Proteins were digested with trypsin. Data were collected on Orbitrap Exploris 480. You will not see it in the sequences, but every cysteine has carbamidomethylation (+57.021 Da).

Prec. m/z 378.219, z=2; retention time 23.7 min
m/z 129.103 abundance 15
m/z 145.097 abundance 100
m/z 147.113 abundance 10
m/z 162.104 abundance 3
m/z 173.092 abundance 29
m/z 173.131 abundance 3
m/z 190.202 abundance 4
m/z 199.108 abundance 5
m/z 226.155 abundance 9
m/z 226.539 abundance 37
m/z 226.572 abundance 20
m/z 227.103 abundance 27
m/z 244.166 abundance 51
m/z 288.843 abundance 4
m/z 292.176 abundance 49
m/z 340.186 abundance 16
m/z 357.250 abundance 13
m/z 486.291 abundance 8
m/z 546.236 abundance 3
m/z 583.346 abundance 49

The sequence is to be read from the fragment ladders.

With m/z 378.219 and charge 2+, the precursor has a neutral mass of 754.423 Da.

y series from the C-terminal end, starting value H2O + H+ (19.018):
y1 147.113: +128.095 = K
y2 244.166: +97.053 = P
y3 357.250: +113.084 = L/I
y4 486.291: +129.041 = E
y5 583.346: +97.055 = P
How far from the last y ion to MH+? 172.08 = a gap, perhaps A + T

Putting the steps together: {172.08}PELPK. This is not a full sequence. Each L may be isoleucine.

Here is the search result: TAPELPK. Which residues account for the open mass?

172.08 Da is TA, whose residues add up to 172.085.
The whole peptide comes to 754.423 Da, against 754.423 measured.

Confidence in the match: almost certain, 98%
Peaks accounted for:
145.097 → a2
244.166 → y2
292.176 → y5²⁺
583.346 → y5
173.092 → b2
227.103 → PE internal
340.186 → PEL internal
129.103 → y1-H2O
357.250 → y3
147.113 → y1
226.155 → y2-H2O
486.291 → y4
199.108 → PE-CO internal